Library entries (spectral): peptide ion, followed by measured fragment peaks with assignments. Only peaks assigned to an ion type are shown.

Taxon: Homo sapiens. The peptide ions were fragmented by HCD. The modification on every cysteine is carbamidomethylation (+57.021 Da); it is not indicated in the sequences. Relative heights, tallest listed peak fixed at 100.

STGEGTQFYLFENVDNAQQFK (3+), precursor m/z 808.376
    120.081,"64" = immonium F
    129.102,"15" = y1-H2O+
    130.087,"15" = y1-NH3+
    136.076,"60" = immonium Y
    147.113,"17" = y1+
    161.092,"21" = a2+
    171.077,"9" = b2-H2O+
    186.124,"16" = internal NV-CO
    187.072,"9" = internal GE
    189.087,"14" = b2+
    214.119,"8" = internal NV
    226.083,"9" = internal EN-H2O
    228.098,"15" = b3-H2O+
    230.078,"9" = internal DN
    244.093,"16" = internal EN
    249.124,"11" = internal FE-CO
    276.135,"13" = internal QF
    277.119,"24" = internal FE
    283.145,"10" = internal FY-CO
    294.182,"26" = y2+
    301.115,"9" = internal DNA
    311.138,"12" = internal FY
    391.162,"17" = internal FEN
    404.230,"15" = y3-H2O+
    405.213,"22" = y3-NH3+
    422.241,"32" = y3+
    429.173,"12" = internal DNAQ
    439.198,"8" = internal QFY
    532.290,"10" = y4-H2O+
    533.272,"20" = y4-NH3+
    550.298,"23" = y4+
    621.337,"29" = y5+
    643.268,"21" = b7-H2O+
    661.283,"9" = b7+
    735.379,"32" = y6+
    790.338,"19" = b8-H2O+
    833.384,"10" = y7-NH3+
    850.406,"100" = y7+
    949.476,"20" = y8+
    953.402,"14" = b9-H2O+
    971.412,"19" = b9+
    1063.519,"35" = y9+
    1066.486,"12" = b10-H2O+
    1175.545,"11" = y10-NH3+
    1192.562,"15" = y10+
    1322.613,"11" = y11-NH3+
    1339.629,"19" = y11+
P(correct): 99%

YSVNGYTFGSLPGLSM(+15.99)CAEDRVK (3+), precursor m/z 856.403
    120.081,"11" = immonium F
    129.102,"12" = y1-H2O+
    136.075,"100" = immonium Y
    147.112,"8" = y1+
    155.081,"8" = internal PG
    159.112,"25" = internal SV-CO
    172.071,"9" = internal NG
    187.107,"17" = internal SV
    205.097,"6" = internal FG
    214.118,"10" = internal VN
    221.127,"8" = internal TF-CO
    223.107,"35" = a2+
    233.092,"28" = b2-H2O+
    249.123,"7" = internal TF
    251.102,"36" = b2+
    268.165,"13" = internal LPG
    271.140,"6" = internal VNG
    274.118,"7" = internal FGS-H2O
    292.129,"10" = internal FGS
    332.160,"22" = b3-H2O+
    335.135,"15" = internal NGY
    402.282,"19" = y3+
    503.226,"6" = b5-H2O+
    504.206,"8" = b5-NH3+
    517.309,"8" = y4+
    657.827,"22" = y12-CH4SO++
    689.825,"55" = y12++
    746.365,"7" = y13++
    786.393,"6" = y15-CH4SO++
    818.393,"17" = y15++
    859.929,"6" = y16-CH4SO++
    877.414,"8" = y7+
    891.928,"14" = y16++
    910.452,"8" = y17-CH4SO++
    942.449,"18" = y17++
    1047.484,"9" = y9-CH4SO+
    1052.497,"7" = y19++
    1109.518,"8" = y20++
    1111.490,"12" = y9+
    1314.644,"30" = y12-CH4SO+
    1378.644,"50" = y12+
P(correct): 99%